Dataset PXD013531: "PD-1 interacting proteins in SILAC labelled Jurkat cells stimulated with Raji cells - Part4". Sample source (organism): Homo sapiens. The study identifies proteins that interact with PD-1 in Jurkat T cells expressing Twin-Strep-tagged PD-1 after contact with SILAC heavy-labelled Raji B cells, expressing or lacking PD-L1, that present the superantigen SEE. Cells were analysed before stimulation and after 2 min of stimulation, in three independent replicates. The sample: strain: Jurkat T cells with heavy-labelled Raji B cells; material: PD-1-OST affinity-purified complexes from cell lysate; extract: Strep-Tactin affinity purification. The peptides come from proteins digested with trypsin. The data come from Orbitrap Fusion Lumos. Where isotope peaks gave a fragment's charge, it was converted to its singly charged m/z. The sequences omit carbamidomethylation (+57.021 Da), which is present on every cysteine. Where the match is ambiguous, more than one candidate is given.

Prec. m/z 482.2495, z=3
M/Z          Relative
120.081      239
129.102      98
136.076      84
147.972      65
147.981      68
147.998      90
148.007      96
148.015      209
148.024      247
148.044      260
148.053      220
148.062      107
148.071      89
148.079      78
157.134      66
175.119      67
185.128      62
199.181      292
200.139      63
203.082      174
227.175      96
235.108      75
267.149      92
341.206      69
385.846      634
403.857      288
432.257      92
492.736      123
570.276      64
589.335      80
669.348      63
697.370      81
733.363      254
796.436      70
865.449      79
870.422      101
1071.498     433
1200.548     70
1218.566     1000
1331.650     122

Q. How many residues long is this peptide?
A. Residue count: 13.

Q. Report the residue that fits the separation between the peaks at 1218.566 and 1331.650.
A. Gap of 113.084 observed, consistent with residue mass 113.084 for leucine or isoleucine (L/I).

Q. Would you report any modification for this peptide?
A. No, nothing to report.

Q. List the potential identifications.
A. LLFSGGHWDGSLR
Posterior probability: 99%

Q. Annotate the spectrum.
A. 120.081: imm. F, 175.119: y1, 199.181: a2, 227.175: b2, 235.108: int. FS, 432.257: y4, 492.736: y9^2, 733.363: y6, 870.422: y7, 1071.498: y10, 1200.548: y11-18, 1218.566: y11, 1331.650: y12

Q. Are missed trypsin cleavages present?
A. The peptide contains none.